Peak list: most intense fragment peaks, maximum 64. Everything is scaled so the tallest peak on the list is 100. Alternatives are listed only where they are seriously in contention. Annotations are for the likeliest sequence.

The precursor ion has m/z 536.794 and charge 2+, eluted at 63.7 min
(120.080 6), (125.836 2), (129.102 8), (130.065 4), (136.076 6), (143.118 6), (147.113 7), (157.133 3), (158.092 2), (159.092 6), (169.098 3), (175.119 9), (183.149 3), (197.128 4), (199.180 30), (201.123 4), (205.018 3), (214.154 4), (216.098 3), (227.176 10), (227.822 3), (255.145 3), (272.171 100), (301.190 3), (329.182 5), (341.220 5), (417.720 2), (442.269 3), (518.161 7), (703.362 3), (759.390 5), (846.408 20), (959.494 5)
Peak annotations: 175.12 y1, 272.17 y2, 759.39 y7, 846.41 y8, 959.49 y9, 227.18 b2, 442.27 b5, 158.09 y1-NH3, 255.15 y2-NH3, 199.18 a2, 201.12 int(LS), 216.10 int(SGA), 329.18 int(LSGA)
Sequence: ILSGAIMDPR (99%)
Intensity explained: 70%; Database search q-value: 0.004; Protein match: Electron transfer flavoprotein-ubiquinone oxidoreductase (etfD, Q1LP94); Organism: Cupriavidus metallidurans

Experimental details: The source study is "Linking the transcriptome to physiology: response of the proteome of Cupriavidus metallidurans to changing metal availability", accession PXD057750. Sampled organism(s): Cupriavidus metallidurans CH34. The sample: medium: Tris-buffered mineral salt medium with sodium gluconate. For digestion, trypsin was used. Spectra from Orbitrap Exploris 480, fragmentation method HCD.